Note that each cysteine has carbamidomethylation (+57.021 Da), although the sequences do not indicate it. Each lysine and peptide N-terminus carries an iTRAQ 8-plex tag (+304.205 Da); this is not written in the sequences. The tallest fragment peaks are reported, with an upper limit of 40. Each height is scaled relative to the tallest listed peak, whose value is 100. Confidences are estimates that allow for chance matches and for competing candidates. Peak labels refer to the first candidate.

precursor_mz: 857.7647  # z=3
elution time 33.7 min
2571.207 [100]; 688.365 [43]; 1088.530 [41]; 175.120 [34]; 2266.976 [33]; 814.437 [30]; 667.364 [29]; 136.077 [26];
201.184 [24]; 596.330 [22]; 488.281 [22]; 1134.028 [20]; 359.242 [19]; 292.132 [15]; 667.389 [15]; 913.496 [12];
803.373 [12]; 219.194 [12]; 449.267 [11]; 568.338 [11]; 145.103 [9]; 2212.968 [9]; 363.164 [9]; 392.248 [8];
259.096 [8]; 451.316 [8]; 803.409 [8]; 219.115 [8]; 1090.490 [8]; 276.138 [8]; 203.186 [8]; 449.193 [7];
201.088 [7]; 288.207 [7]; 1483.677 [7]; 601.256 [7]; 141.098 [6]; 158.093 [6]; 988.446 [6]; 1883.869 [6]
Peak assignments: 175.120 y1, 288.207 y2, 359.242 y3, 488.281 y4, 688.365 y6, 1088.530 y9, 988.446 y16^2+, 1090.490 y18^2+, 392.248 b1, 449.267 b2, 596.330 b3, 667.364 b4, 814.437 b5, 913.496 b6, 1483.677 b10, 1883.869 b13, 2212.968 b16, 158.093 y1-NH3, 2266.976 b17-NH3, 1134.028 b17-NH3^2+, 568.338 a3, 2571.207 p, 201.088 int AE, 136.077 immonium Y
First choice: SGFAFVYYEDERDAEEAIR
ID confidence: high, 99%
Competing matches: none found
Mods: only the fixed ones | Chemical formula: C108[13C]7H167N28[15N]O38 | Theoretical neutral mass: 2570.2232 Da | Error: +19.1 ppm | Matched intensity: 76% | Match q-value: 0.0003 | Source protein: RRM domain-containing protein (Ahy_A08g041151, A0A445C1T5) | Position in protein: 35-53 | Species: Arachis hypogaea | Order taken from the database: Y7-D10, E11-D13, A14-E15

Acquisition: The material is from Arachis hypogaea. The sample: run type: fraction series; material: shell; extract: high-pH reversed-phase peptide fraction; itraq channels: mixed treatment conditions. The peptides come from proteins digested with trypsin. MS/MS acquired on TripleTOF 5600.